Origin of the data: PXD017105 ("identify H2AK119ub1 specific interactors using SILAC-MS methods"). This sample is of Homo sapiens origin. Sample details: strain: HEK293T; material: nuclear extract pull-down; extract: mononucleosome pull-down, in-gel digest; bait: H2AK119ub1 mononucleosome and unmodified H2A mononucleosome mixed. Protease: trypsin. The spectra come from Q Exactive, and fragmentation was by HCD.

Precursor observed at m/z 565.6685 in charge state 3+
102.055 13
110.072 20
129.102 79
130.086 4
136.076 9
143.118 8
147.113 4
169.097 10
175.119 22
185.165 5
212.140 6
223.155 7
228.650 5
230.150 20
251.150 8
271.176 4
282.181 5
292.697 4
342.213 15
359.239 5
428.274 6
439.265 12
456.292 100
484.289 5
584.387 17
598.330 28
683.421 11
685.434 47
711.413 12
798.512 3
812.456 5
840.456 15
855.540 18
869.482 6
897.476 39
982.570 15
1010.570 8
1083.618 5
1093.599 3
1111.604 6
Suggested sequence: VLRDNIQ(+0.98)GITKPAIR
Probability correct: 0.99
Mods: deamidation on Q7
Elemental formula: C74H131N23O22
Error: -0.1 ppm
Protein match: Histone H4 (H4C1, P62805)
Protein's organism: Homo sapiens
Residues the ladder does not order: V1-D4, A13-I14
Interpreted peaks:
102.055 13 ?
110.072 20 ?
129.102 79 ?
130.086 4 ?
136.076 9 ?
143.118 8 ?
147.113 4 ?
169.097 10 internal-PA
175.119 22 y1
185.165 5 a2
212.140 6 internal-TK-18
223.155 7 ?
228.650 5 y4(2+)
230.150 20 internal-TK
251.150 8 ?
271.176 4 y2-17
282.181 5 internal-PAI
292.697 4 y5(2+)
342.213 15 y3-17
359.239 5 y3
428.274 6 y8(2+)
439.265 12 y4-17
456.292 100 y4
484.289 5 b4
584.387 17 y5
598.330 28 b5
683.421 11 a6
685.434 47 y6
711.413 12 b6
798.512 3 y7
812.456 5 a7
840.456 15 b7
855.540 18 y8
869.482 6 a8
897.476 39 b8
982.570 15 a9
1010.570 8 b9
1083.618 5 a10
1093.599 3 b10-18
1111.604 6 b10